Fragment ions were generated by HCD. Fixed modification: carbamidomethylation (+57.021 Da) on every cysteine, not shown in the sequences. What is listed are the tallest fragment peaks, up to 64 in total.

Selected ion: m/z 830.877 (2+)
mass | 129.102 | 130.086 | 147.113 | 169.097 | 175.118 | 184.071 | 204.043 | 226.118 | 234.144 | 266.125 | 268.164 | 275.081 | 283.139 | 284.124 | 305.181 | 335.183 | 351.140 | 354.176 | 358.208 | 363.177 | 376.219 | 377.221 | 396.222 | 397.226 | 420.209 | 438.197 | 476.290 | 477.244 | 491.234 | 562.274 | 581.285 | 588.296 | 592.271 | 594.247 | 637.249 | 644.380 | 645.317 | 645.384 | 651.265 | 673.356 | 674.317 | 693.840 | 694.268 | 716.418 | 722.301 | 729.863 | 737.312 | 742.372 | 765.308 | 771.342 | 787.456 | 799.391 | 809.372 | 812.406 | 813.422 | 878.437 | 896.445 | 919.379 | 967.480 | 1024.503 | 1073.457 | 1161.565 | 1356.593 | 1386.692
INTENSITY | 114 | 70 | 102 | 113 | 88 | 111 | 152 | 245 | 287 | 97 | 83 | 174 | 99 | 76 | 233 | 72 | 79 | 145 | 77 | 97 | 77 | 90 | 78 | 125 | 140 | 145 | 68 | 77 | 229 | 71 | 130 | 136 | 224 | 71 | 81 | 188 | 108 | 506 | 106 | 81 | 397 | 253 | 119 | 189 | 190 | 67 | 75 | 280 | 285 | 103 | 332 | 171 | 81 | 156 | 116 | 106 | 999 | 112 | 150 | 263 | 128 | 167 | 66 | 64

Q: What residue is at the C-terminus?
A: It is lysine (K).

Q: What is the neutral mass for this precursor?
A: 1659.739 Da, found by subtracting 1.00728 from the m/z and multiplying the difference by 2.

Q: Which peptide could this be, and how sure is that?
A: (carb)-CAPQHGAPGPGPADASK (prob. 99%)

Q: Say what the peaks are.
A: 129.102 [y_1-H2O], 130.086 [y_1-NH3], 147.113 [y_1], 169.097 [int(AP)], 204.043 [b_1], 226.118 [int(PQ)], 234.144 [y_2], 266.125 [int(QH)], 275.081 [b_2], 283.139 [int(GAPG)], 284.124 [int(PAD)], 305.181 [y_3], 363.177 [y_8-NH3++], 420.209 [y_4], 438.197 [int(PGPAD)], 477.244 [int(PGPGPA)], 491.234 [int(PQHGA)], 581.285 [y_13++], 588.296 [y_6], 637.249 [b_5], 645.317 [y_7], 693.840 [y_15++], 694.268 [b_6], 737.312 [a_7], 742.372 [y_8], 765.308 [b_7], 799.391 [y_9], 878.437 [y_10-H2O], 896.445 [y_10], 919.379 [b_9], 967.480 [y_11], 1024.503 [y_12], 1073.457 [b_11], 1161.565 [y_13]

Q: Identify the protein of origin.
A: Filamin-A (FLNA, P21333), residues 2543 to 2559.

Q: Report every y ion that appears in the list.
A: y1, y2, y3, y4, y6, y7, y8, y9, y10, y11, y12, y13 and y15.